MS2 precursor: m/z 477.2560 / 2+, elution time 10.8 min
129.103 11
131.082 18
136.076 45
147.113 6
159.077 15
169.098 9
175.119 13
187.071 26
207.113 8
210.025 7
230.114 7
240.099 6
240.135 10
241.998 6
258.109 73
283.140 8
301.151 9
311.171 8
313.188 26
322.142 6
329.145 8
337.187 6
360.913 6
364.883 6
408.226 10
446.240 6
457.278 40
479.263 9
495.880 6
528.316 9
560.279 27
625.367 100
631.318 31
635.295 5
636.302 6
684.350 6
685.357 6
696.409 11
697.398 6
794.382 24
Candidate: ADAAPAPAAAK (confidence 0.99)
Theoretical neutral mass: 952.4978 Da | Matched intensity: 62% | Backbone bonds with an ion: 6 of 10 | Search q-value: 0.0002 | Precursor neutral mass: 952.497 Da
Peak annotations: y1 = 147.113; y5 = 457.278; y6 = 528.316; y7 = 625.367; y7++ = 313.188; y8 = 696.409; b2 = 187.071; b3 = 258.109; b4 = 329.145; y1-H2O = 129.103; b3-H2O = 240.099; a2 = 159.077; a3 = 230.114; a4 = 301.151; int. AP = 169.098; int. AAP = 240.135; int. AAPA = 311.171; int. APAP = 337.187; int. PAPAA = 408.226; int. PAPAAA = 479.263

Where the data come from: Proteins were proteolysed with trypsin. Spectra from LTQ Orbitrap Elite, fragmentation method HCD.